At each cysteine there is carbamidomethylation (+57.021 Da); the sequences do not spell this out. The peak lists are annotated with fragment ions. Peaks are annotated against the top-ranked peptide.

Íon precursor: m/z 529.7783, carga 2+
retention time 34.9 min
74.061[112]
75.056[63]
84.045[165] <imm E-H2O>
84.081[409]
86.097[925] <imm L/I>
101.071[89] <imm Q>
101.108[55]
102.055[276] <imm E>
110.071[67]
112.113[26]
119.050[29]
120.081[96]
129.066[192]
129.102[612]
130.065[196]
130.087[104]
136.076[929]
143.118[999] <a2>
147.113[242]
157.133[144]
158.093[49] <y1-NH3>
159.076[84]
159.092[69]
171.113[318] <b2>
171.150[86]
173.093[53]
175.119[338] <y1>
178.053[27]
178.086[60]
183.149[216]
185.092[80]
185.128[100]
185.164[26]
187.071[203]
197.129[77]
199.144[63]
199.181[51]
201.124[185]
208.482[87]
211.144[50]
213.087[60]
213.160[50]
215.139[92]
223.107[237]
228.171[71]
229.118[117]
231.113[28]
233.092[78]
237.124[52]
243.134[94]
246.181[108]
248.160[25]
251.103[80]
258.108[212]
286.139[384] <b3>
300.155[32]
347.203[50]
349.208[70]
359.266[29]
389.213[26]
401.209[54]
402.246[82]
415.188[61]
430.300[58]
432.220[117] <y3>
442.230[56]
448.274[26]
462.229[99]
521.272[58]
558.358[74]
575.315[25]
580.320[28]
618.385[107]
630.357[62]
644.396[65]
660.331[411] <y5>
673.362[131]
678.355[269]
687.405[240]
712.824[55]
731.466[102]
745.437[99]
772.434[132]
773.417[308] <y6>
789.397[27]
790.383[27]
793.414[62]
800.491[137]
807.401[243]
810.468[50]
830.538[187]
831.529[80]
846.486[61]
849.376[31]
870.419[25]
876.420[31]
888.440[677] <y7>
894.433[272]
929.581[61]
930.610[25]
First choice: GIDLEVQER - 98%
Modifications: none
Formula: C44H75N13O17
Monoisotopic mass: 1057.5404 Da
Mass error: +1.6 ppm
Share of listed intensity explained: 35%
Backbone bonds with an ion: 5 of 8
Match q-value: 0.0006
Protein: ABC-type polar-amino-acid transporter (RAM_47220, A0A9R0UES1)
Protein positions: 22-30
Organism: Amycolatopsis mediterranei
Measured neutral mass: 1057.542 Da
Residues whose order the peaks leave open: G1-I2, E5-V6, Q7-E8
Further peaks fit a co-eluting peptide: KVVLGLVTTK, charge 2, m/z 529.35; its peaks: y1 147.113, b2 228.171, y2 248.160, y3 349.208, y4 448.274, y6 618.385, y7 731.466, y8 830.538

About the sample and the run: Sample from Amycolatopsis mediterranei S699. Sample conditions: material: cells. Digested with trypsin. The mass spectrometer used for acquisition was Q Exactive.